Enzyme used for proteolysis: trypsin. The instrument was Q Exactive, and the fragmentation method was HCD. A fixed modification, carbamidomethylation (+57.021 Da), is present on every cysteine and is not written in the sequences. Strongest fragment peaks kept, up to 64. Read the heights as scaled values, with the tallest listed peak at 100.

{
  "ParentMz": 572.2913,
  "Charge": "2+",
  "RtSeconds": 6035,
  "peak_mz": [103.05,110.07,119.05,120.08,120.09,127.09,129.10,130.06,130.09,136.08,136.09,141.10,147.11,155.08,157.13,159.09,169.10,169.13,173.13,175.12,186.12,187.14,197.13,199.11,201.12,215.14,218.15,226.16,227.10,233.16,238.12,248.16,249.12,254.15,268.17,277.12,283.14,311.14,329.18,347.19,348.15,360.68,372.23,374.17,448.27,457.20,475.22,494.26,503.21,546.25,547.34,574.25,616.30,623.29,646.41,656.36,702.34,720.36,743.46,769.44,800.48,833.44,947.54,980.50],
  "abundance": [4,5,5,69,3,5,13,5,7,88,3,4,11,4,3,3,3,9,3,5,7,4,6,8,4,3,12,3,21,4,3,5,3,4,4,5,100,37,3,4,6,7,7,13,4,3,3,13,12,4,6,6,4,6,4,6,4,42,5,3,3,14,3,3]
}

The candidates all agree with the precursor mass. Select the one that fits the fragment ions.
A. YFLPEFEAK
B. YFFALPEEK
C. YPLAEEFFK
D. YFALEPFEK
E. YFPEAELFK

A fits best.

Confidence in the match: 99%
Annotation: 283.14 -> a2, 136.08 -> imm Y, 120.08 -> imm F, 720.36 -> y6, 311.14 -> b2, 227.10 -> internal PE, 833.44 -> y7, 494.26 -> y4, 374.17 -> internal PEF, 129.10 -> y1-H2O, 218.15 -> y2, 503.21 -> internal PEFE, 147.11 -> y1, 199.11 -> internal PE-CO, 130.09 -> y1-NH3, 360.68 -> y6 2+, 623.29 -> y5, 574.25 -> internal PEFEA, 348.15 -> internal FEA, 277.12 -> internal EF, 347.19 -> y3, 702.34 -> y6-H2O, 201.12 -> y2-NH3, 329.18 -> y3-H2O, 980.50 -> y8, 249.12 -> internal EF-CO